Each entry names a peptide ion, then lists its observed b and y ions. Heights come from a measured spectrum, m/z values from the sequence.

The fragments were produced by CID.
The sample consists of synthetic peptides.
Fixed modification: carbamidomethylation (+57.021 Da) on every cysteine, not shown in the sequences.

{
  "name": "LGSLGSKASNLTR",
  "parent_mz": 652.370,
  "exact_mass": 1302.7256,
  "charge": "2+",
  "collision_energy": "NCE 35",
  "peak_mz": [258.145, 276.167, 357.711, 371.229, 389.251, 395.233, 428.250, 438.749, 458.248, 467.259, 503.294, 514.790, 515.282, 523.801, 565.314, 567.317, 590.326, 595.828, 643.377, 661.363, 714.414, 789.458, 801.446, 876.490, 915.489, 933.511, 1028.573, 1046.595, 1129.621],
  "intensity": [70, 30, 20, 20, 30, 30, 10, 30, 20, 170, 50, 20, 40, 140, 30, 330, 210, 230, 999, 340, 50, 170, 30, 180, 40, 470, 30, 20, 50],
  "ann": ["b3", "y2", "b8^2", "b4", "y3", "y7^2", "b5", "y8^2", "b10^2", "y9^2", "y4", "b11^2", "b6", "y10^2", "b12^2", "y11^2", "y5", "y12^2", "b7", "y6", "b8", "y7", "b9", "y8", "b10", "y9", "b11", "y10", "b12"]
}

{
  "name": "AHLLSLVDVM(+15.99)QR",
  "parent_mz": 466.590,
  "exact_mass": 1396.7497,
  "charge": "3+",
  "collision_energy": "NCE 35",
  "peak_mz": [175.119, 225.610, 275.144, 303.178, 318.197, 332.658, 367.732, 382.192, 425.245, 435.271, 438.734, 450.213, 474.779, 522.303, 538.792, 548.297, 549.281, 612.326, 635.388, 664.308, 734.456, 763.377, 849.483, 948.551],
  "intensity": [30, 20, 150, 250, 40, 519, 829, 300, 310, 40, 30, 460, 120, 30, 30, 300, 280, 70, 599, 999, 260, 50, 200, 20],
  "ann": ["y1", "y3^2", "y4^2", "y2", "b6^2", "y5^2", "b7^2", "y6^2", "b8^2", "b4", "y7^2", "y3", "b9^2", "b5", "y9^2", "b10^2", "y4", "b11^2", "b6", "y5", "b7", "y6", "b8", "b9"]
}

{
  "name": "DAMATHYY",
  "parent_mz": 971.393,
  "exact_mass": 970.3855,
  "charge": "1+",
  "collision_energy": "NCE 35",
  "peak_mz": [345.145, 482.203, 490.197, 583.251, 627.255, 654.288, 785.329, 790.319, 856.366],
  "intensity": [20, 190, 20, 130, 340, 70, 60, 999, 150],
  "ann": ["y2", "y3", "b5", "y4", "b6", "y5", "y6", "b7", "y7"]
}

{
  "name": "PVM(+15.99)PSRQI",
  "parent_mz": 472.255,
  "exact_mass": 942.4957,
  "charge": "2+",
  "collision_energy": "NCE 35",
  "peak_mz": [197.128, 342.679, 344.164, 374.195, 406.708, 416.262, 423.729, 503.294, 600.346, 684.350, 747.382, 846.450],
  "intensity": [220, 60, 589, 250, 100, 100, 60, 20, 999, 50, 519, 30],
  "ann": ["b2", "b6^2", "b3", "y6^2", "b7^2", "y3", "y7^2", "y4", "y5", "b6", "y6", "y7"]
}

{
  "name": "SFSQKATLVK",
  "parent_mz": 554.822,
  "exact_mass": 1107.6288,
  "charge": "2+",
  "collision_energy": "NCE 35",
  "peak_mz": [235.108, 246.181, 322.140, 359.265, 394.255, 432.235, 437.771, 450.198, 460.313, 481.769, 511.306, 531.350, 578.293, 649.330, 659.445, 750.378, 787.504, 863.462, 874.536, 962.531],
  "intensity": [170, 110, 50, 50, 20, 60, 999, 40, 150, 10, 180, 360, 40, 90, 340, 70, 190, 230, 619, 370],
  "ann": ["b2", "y2", "b3", "y3", "y7^2", "b8^2", "y8^2", "b4", "y4", "b9^2", "y9^2", "y5", "b5", "b6", "y6", "b7", "y7", "b8", "y8", "b9"]
}